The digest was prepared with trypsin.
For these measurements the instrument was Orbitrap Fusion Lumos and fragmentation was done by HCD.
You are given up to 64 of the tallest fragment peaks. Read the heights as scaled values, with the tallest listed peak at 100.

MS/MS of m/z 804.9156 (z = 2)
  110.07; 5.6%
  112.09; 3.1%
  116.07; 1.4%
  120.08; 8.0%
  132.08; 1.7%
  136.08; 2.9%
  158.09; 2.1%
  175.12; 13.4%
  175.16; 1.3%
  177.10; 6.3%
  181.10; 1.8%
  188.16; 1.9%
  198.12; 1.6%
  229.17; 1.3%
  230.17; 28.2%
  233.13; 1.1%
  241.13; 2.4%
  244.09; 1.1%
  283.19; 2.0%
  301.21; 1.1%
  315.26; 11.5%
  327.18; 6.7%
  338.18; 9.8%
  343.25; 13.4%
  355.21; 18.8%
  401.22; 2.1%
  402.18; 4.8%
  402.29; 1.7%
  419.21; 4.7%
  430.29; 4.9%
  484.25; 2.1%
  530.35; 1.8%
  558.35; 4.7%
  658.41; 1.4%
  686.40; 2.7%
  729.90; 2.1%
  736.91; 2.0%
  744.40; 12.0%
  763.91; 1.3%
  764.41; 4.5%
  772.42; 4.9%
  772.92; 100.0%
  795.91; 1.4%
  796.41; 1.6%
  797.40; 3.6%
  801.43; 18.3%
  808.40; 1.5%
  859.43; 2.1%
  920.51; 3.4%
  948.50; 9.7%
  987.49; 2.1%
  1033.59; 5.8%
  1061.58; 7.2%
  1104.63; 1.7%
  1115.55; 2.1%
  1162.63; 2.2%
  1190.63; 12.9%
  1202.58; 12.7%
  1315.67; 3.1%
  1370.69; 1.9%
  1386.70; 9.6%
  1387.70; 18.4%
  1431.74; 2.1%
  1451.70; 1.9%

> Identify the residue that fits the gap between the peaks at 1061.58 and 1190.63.
Delta = 129.05; match: glutamate (E) (residue mass 129.04).

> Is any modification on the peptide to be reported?
Yes, the peptide bears a TMT 6/10/11-plex tag on the N-terminus and oxidation on M10.

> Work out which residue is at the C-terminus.
R (arginine).

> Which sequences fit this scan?
[+229.1629]-ISQQDFIEPM[+15.9949]R
Confidence: 99%
Competing matches: none in contention

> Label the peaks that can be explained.
immonium R-NH3: 112.09
immonium F: 120.08
y1-NH3: 158.09
y1: 175.12
tag ion: 230.17
a1: 315.26
b1: 343.25
y3-CH4SO: 355.21
y3-NH3: 402.18
a2: 402.29
y3: 419.21
b2: 430.29
y4-CH4SO: 484.25
a3: 530.35
b3: 558.35
a4: 658.41
b4: 686.40
y6-CH4SO: 744.40
p-CH4SO 2+: 772.92
p-H2O 2+: 795.91
p-NH3 2+: 796.41
b5: 801.43
y6: 808.40
y7-CH4SO: 859.43
a6: 920.51
b6: 948.50
y8-CH4SO: 987.49
a7: 1033.59
b7: 1061.58
y9-CH4SO: 1115.55
a8: 1162.63
b8: 1190.63
y10-CH4SO: 1202.58